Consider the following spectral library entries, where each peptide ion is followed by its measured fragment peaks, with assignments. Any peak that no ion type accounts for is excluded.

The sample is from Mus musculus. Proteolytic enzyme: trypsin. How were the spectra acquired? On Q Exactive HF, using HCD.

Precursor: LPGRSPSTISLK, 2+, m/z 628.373
1109.635  424 <b11>
1081.638  286 <a11>
1045.610  110 <y10>
996.551  467 <b10>
978.538  280 <b10-H2O>
909.521  305 <b9>
881.518  193 <a9>
796.438  201 <b8>
778.420  97 <b8-H2O>
619.374  430 <precursor-H2O++>
571.831  509 <y11++>
563.319  170 <y11-NH3++>
498.779  221 <b10++>
489.774  473 <b10-H2O++>
455.267  61 <b9++>
398.722  158 <b8++>
389.715  103 <b8-H2O++>
347.230  416 <y3>
260.196  295 <y2>
201.124  120 <IS internal>
173.129  169 <IS-CO internal>
147.113  1000 <y1>
130.086  508 <y1-NH3>
129.102  757 <y1-H2O>
Probability correct: 0.99